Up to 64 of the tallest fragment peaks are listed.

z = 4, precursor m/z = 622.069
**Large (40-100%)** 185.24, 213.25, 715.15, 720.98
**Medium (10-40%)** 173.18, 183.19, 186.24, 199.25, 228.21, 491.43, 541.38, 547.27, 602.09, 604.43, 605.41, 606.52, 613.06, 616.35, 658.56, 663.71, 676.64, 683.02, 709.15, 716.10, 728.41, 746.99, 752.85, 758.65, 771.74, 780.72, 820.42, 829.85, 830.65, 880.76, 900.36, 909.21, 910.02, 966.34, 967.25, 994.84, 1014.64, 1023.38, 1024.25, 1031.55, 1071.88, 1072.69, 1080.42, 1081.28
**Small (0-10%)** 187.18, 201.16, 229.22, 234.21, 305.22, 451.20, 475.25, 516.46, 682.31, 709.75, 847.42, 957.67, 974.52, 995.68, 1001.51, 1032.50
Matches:
1. LVINGGN(deam)GTVEDRKPSELNGEASK 70%
2. LVIN(deam)GGNGTVEDRKPSELNGEASK 15%
Labelled peaks for the first candidate:
234.21	y2
305.22	y3
491.43	y5
847.42	y8
1031.55	y10
516.46	y10++
658.56	y12++
829.85	y15++
880.76	y16++
909.21	y17++
606.52	y17+++
966.34	y18++
994.84	y19++
1023.38	y20++
683.02	y20+++
1080.42	y21++
720.98	y21+++
758.65	y22+++
213.25	b2
185.24	a2
663.71	b13++ or y19+++
780.72	y14++ or b23+++
1032.50	y10 isotope

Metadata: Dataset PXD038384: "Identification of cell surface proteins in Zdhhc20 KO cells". Material from Mus musculus was analysed. Enzymatic digestion was performed using trypsin. Spectra from Orbitrap Fusion Lumos, fragmentation method HCD. The fragment scans are low resolution (about ±0.5 m/z).